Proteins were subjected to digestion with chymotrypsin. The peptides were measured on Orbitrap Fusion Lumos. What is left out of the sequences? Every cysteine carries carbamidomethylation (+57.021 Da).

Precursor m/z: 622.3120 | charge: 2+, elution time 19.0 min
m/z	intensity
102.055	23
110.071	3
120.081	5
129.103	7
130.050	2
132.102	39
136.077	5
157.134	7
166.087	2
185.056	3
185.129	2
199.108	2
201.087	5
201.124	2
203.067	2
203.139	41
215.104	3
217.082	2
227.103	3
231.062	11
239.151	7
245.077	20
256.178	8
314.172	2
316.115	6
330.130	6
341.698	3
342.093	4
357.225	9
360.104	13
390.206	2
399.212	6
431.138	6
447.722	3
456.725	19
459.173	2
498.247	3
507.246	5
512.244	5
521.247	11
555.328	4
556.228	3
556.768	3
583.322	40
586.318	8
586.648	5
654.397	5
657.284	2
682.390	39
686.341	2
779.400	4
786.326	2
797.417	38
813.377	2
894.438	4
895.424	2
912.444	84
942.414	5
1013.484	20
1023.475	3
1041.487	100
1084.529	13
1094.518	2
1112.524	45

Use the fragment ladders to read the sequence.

The neutral mass of the precursor (m/z 622.3120, 2+) is 1242.609 Da.

For the b series, read from the N-terminus and start from a proton (1.007):
b2 256.178: +255.171 = a gap, perhaps R + V
b3 357.225: +101.047 = T
b5 583.322: +226.097 = a gap, perhaps E + P
b6 682.390: +99.068 = V
b7 797.417: +115.027 = D
b8 912.444: +115.027 = D
b9 1041.487: +129.043 = E
b10 1112.524: +71.037 = A
MH+ less water exceeds the last b ion by 113.08, corresponding to L/I

That gives [255.171 Da]T[226.097 Da]VDDEAL; these steps do not settle the rest. Read L as L or I.

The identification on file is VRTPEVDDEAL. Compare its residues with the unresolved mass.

- VR: calculated 255.170, observed 255.171
- PE: calculated 226.095, observed 226.097
Whole peptide: calculated 1242.609 Da, measured 1242.609.

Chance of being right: 0.99
Interpreted peaks: 102.06 -> Imm-E, 132.10 -> y1, 185.13 -> y2-H2O, 199.11 -> internal TP, 201.09 -> internal EA, 203.07 -> internal DD-CO, 203.14 -> y2, 215.10 -> internal VD, 217.08 -> internal DE-CO, 227.10 -> internal PE, 231.06 -> internal DD, 239.15 -> b2-NH3, 245.08 -> internal DE, 256.18 -> b2, 314.17 -> y3-H2O, 316.12 -> internal DEA, 330.13 -> internal VDD, 341.70 -> b6++, 342.09 -> internal DDE-H2O, 357.23 -> b3, 360.10 -> internal DDE, 390.21 -> b7-H2O++, 399.21 -> b7++, 431.14 -> internal DDEA, 447.72 -> b8-H2O++, 456.73 -> b8++, 459.17 -> internal EVDD, 512.24 -> b9-H2O++, 521.25 -> b9++, 555.33 -> a5, 556.23 -> internal PEVDD, 556.77 -> b10++, 583.32 -> b5, 654.40 -> a6, 682.39 -> b6, 779.40 -> b7-H2O, 797.42 -> b7, 894.44 -> b8-H2O, 895.42 -> b8-NH3, 912.44 -> b8, 1023.48 -> b9-H2O, 1041.49 -> b9, 1084.53 -> a10, 1094.52 -> b10-H2O, 1112.52 -> b10